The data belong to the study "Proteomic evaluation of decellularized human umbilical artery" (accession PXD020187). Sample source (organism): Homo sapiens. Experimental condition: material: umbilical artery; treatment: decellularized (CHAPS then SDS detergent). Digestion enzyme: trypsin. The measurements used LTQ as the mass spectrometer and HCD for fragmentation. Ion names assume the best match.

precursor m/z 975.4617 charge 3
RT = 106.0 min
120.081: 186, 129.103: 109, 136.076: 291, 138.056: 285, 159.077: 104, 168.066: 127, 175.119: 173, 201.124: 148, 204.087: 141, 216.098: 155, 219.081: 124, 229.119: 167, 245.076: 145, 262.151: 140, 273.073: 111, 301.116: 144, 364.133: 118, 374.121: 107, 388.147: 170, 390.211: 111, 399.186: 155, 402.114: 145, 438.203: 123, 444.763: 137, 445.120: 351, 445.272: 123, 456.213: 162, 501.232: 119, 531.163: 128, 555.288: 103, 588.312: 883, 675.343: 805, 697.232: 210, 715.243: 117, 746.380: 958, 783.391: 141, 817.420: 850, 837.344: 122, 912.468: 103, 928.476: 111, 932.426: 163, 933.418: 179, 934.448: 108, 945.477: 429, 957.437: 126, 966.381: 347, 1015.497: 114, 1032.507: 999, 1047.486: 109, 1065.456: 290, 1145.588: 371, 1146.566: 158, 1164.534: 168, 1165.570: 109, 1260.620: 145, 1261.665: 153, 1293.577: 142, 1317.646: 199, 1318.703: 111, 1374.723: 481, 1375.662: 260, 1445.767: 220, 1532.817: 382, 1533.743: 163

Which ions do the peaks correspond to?
175.12 -> y1 +R, 262.15 -> y2 +S, 390.21 -> y4 +GA, 588.31 -> y6 +PT, 675.34 -> y7 +S, 746.38 -> y8 +A, 817.42 -> y9 +A, 945.48 -> y10 +Q, 1032.51 -> y11 +S, 1145.59 -> y12 +L, 1260.62 -> y13 +D, 1317.65 -> y14 +G, 219.08 -> b2 +MS, 837.34 -> b8, 966.38 -> b9 +E, 1065.46 -> b10 +V, 1164.53 -> b11 +V, 1293.58 -> b12 +E, 364.13 -> b3-H2O, 159.08 -> int. SA, 201.12 -> int. LS, 216.10 -> int. SQ, 229.12 -> int. EV, 301.12 -> int. AGGD, 399.19 -> int. PTAE, 136.08 -> imm Y

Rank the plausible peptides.
MSYEGPTAEVVEVSAGGDLSQAASPTGASR, probability 0.99

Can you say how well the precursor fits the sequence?
The calculated m/z is 975.4575, so the error is +4.3 ppm.